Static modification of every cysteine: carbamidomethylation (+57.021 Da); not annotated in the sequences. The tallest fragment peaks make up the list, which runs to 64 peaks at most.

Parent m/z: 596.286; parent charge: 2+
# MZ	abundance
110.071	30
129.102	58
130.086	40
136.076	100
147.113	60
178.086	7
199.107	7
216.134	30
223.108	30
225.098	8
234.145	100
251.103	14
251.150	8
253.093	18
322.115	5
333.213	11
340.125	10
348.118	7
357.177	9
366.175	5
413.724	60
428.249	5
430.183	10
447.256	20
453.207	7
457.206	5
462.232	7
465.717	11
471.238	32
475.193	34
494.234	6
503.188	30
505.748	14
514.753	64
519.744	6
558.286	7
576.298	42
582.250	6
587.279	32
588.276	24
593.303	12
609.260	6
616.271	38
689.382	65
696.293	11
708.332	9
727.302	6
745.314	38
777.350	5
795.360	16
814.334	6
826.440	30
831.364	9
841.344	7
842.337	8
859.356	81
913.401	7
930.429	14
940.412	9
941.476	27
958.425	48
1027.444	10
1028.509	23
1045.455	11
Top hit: YSDHLENVSK [99%]
Calculated mass: 1190.5568 Da
Bond coverage: 9 of 9
Protein match: Tripartite motif-containing protein 55 (TRIM55, Q9BYV6)
Taxon: Homo sapiens
Precursor neutral mass: 1190.557 Da
Stretches of unproven order: none
Identified fragments:
Imm-H: 110.071
y1-18: 129.102
y1-17: 130.086
Imm-Y: 136.076
y1: 147.113
y2-18: 216.134
a2: 223.108
int(DH-28): 225.098
y2: 234.145
b2: 251.103
int(HL): 251.150
int(DH): 253.093
int(SDH-18): 322.115
y3: 333.213
int(SDH): 340.125
b3-18: 348.118
int(LEN): 357.177
int(DHL): 366.175
y7^2: 413.724
b7^2: 430.183
y4: 447.256
int(SDHL): 453.207
y8-18^2: 462.232
y8^2: 471.238
a4: 475.193
int(HLEN): 494.234
b4: 503.188
y9-18^2: 505.748
y9^2: 514.753
y5-18: 558.286
y5: 576.298
precursor-18^2: 587.279
a5: 588.276
b5: 616.271
y6: 689.382
b6-18: 727.302
b6: 745.314
y7: 826.440
a7: 831.364
b7-18: 841.344
b7-17: 842.337
b7: 859.356
a8: 930.429
b8-18: 940.412
y8: 941.476
b8: 958.425
b9-18: 1027.444
y9: 1028.509
b9: 1045.455

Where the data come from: Sample origin: Homo sapiens. Sample conditions: material: right atrium biopsy; clinical group: mitral valve regurgitation; fraction: 7. Enzyme: trypsin. Instrument = Q Exactive; fragmentation = HCD.